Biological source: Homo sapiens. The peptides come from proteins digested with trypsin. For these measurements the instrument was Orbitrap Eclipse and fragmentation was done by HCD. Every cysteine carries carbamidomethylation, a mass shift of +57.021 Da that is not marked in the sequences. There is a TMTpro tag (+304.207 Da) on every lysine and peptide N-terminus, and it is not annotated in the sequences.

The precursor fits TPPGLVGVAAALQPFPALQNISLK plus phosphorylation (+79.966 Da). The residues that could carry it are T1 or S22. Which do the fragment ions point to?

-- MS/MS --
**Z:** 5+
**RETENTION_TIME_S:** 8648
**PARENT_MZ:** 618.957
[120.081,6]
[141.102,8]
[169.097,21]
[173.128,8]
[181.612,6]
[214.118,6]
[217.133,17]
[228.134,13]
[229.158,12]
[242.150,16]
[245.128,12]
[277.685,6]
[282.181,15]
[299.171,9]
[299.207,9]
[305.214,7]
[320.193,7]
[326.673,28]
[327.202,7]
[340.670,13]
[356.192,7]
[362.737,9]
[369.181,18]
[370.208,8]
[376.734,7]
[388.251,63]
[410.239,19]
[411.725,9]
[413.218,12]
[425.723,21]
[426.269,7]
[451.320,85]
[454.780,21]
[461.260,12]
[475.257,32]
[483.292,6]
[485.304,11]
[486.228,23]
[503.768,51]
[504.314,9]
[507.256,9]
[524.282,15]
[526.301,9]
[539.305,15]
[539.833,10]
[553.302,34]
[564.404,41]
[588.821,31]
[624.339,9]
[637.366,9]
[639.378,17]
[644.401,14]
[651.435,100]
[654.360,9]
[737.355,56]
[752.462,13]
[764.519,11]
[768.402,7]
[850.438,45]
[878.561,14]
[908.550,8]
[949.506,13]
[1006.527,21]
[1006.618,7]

T1 bears the modification, and the peptide is T(+79.97)PPGLVGVAAALQPFPALQNISLK. With the modification on T1 there is a fit to y3 at 651.435, b4 at 737.355 and b5 at 850.438; with it on S22 there is not.

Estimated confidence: 99%
Peak assignments:
- Imm-F, 120.081
- internal PA-CO, 141.102
- internal PA, 169.097
- internal AAA, 214.118
- internal PF-CO, 217.133
- internal NI, 228.134
- internal LQ, 242.150
- internal PF, 245.128
- internal PAL, 282.181
- internal GVAA, 299.171
- whole tag, 305.214
- internal GLVG, 327.202
- internal LQN, 356.192
- internal ALQP, 410.239
- internal PFPA, 413.218
- y1, 451.320
- b2-H3PO4, 485.304
- b1, 486.228
- internal PALQN, 524.282
- internal PFPAL, 526.301
- y2, 564.404
- internal PALQNI, 637.366
- b4-H3PO4, 639.378
- y9^2, 644.401
- y3, 651.435
- internal PFPALQ, 654.360
- b4, 737.355
- b5-H3PO4, 752.462
- y4, 764.519
- b5, 850.438
- y5, 878.561
- b7-H3PO4, 908.550
- b6, 949.506
- b7, 1006.527
- y6, 1006.618